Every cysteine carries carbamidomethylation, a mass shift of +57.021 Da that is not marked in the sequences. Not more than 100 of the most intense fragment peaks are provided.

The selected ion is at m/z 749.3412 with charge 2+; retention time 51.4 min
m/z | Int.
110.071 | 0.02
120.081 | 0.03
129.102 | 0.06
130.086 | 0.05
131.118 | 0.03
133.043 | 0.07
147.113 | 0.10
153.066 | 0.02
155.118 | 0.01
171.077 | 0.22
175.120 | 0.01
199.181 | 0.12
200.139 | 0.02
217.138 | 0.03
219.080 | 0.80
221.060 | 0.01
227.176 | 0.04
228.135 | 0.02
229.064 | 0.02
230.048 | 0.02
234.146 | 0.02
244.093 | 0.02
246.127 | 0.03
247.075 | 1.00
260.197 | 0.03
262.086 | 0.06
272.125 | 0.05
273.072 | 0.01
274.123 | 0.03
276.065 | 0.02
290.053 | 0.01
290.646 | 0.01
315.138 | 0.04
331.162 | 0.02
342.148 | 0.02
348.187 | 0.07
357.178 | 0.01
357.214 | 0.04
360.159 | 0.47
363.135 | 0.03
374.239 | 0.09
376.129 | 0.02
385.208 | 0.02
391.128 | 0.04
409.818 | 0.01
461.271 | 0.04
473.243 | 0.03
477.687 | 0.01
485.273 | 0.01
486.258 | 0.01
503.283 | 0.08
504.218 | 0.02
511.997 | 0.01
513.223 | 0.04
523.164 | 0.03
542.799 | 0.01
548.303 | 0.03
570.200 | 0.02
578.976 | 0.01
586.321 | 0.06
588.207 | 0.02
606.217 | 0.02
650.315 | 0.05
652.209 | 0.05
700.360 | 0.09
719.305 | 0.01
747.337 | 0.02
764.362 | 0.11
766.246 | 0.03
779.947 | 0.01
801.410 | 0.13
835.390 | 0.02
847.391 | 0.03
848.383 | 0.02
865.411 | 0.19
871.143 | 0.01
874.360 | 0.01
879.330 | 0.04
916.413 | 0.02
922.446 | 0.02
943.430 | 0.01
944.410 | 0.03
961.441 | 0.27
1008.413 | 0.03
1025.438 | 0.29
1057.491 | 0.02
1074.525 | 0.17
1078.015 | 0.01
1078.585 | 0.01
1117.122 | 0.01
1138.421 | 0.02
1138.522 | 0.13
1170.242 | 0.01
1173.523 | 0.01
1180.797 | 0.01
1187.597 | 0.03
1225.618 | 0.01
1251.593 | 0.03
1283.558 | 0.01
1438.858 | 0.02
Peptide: DMLLCTNM[+15.9949]ENLK
Estimated confidence: confident
Mods: oxidation on M8 | Molecular formula: C60H104N16O22S3 | Backbone bonds with an ion: 10 of 11 | Protein: Septin-14 (SEPTIN14, Q6ZU15) | Position in protein: 286-297 | Organism: Homo sapiens
Peak assignments: 129.102 (y1-H2O), 130.086 (y1-NH3), 133.043 (imm C(cam)), 147.113 (y1), 199.181 (int. LL-CO), 200.139 (int. NL-CO), 219.080 (a2), 227.176 (int. LL), 228.135 (int. NL), 229.064 (b2-H2O), 244.093 (int. EN), 246.127 (int. LC-CO), 247.075 (b2), 260.197 (y2), 262.086 (int. CT), 274.123 (int. LC), 342.148 (b3-H2O), 357.178 (int. ENL), 357.214 (y3-NH3), 360.159 (b3), 363.135 (int. TNM[+15.9949]), 374.239 (y3), 376.129 (int. CTN), 391.128 (int. NM[+15.9949]E), 473.243 (b4), 485.273 (y4-H2O), 486.258 (y4-NH3), 503.283 (y4), 504.218 (y8-H2O²⁺), 513.223 (y8²⁺), 523.164 (int. CTNM[+15.9949]), 586.321 (y5-CH4SO), 650.315 (y5), 700.360 (y6-CH4SO), 747.337 (y6-NH3), 764.362 (y6), 801.410 (y7-CH4SO), 847.391 (y7-H2O), 848.383 (y7-NH3), 865.411 (y7), 961.441 (y8-CH4SO), 1008.413 (y8-NH3), 1025.438 (y8), 1074.525 (y9-CH4SO), 1138.522 (y9)

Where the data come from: Material from Homo sapiens was analysed. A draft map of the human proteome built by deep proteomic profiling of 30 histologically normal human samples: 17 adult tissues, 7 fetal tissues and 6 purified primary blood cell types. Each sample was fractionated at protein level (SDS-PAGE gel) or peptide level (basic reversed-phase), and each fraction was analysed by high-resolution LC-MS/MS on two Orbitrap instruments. The sample: clinical group: histologically normal; time: adult; material: testis; extract: basic reversed-phase peptide fractionation; method: basic reversed-phase fractionation, LTQ Orbitrap Elite; fraction: 10. The peptides result from digestion with trypsin. The peptide ions were fragmented by HCD.